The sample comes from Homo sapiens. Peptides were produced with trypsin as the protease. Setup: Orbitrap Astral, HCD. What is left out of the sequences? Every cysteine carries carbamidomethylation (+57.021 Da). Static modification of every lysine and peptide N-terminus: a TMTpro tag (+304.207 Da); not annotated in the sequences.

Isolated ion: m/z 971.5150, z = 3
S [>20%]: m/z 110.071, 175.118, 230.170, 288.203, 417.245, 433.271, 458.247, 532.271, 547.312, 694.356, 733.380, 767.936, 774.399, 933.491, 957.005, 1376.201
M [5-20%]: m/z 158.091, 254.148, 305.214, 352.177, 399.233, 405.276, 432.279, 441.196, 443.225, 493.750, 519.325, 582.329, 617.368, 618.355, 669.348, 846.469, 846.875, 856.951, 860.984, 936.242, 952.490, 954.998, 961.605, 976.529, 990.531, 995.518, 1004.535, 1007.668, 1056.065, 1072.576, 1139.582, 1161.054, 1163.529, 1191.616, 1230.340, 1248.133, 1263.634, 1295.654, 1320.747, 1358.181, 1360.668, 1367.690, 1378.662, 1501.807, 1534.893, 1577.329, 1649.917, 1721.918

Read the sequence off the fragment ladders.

The precursor m/z of 971.5150 at charge 3+ translates to a neutral mass of 2911.523 Da.

From a start of water plus a proton (19.018), the y ions read from the C-terminal end:
y1 175.118: +156.100 = R
y2 288.203: +113.085 = L/I
y3 417.245: +129.042 = E
y4 532.271: +115.026 = possibly D
y6 774.399: +242.128 = maybe E + L/I; order not shown
y8 1320.747: +546.348 = maybe K(+304.21) + N; order not shown
y10 1534.893: +214.146 = maybe L/I + T; order not shown
y11 1649.917: +115.024 = D
Remaining mass between the last y ion and MH+: 1262.61 = a gap, left open

b-ion ladder, read starting at the N-terminus, from a single proton (1.007):
b1 433.271: +432.264 = Q with the terminal +304.21
b2 547.312: +114.041 = N
b3 618.355: +71.043 = A
b4 733.380: +115.025 = D
b5 846.469: +113.089 = L/I
b6 933.491: +87.022 = S
b7 1004.535: +71.044 = A
b9 1263.634: +259.099 = maybe C(+57.02) + V, or M + Q; order not shown
b10 1378.662: +115.028 = D

Reading, N- to C-terminus: QNADLSA<259.099>D<214.146><546.348><242.128><115.026>ELR (unresolved stretches are given as masses). Read L as L or I.

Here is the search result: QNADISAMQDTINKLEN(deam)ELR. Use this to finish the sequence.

259.099 Da is MQ, whose residues add up to 259.099.
214.146 Da is TI, whose residues add up to 214.132.
546.348 Da is NK(tmtpro), whose residues add up to 546.345.
242.128 Da is LE, whose residues add up to 242.127.
115.026 Da is N(deam), whose residues add up to 115.027.
The peptide's calculated mass is 2911.521 Da.

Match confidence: 99%
Fragment matches:
- 158.091: y1-17
- 175.118: y1
- 288.203: y2
- 305.214: whole tag
- 399.233: y3-18
- 405.276: a1
- 417.245: y3
- 433.271: b1
- 519.325: a2
- 532.271: y4
- 547.312: b2
- 618.355: b3
- 733.380: b4
- 767.936: y10^2+
- 774.399: y6
- 846.469: b5
- 933.491: b6
- 954.998: y13^2+
- 990.531: y14^2+
- 1004.535: b7
- 1139.582: y17-17^2+
- 1263.634: b9
- 1320.747: y8
- 1360.668: b10-18
- 1378.662: b10
- 1534.893: y10
- 1649.917: y11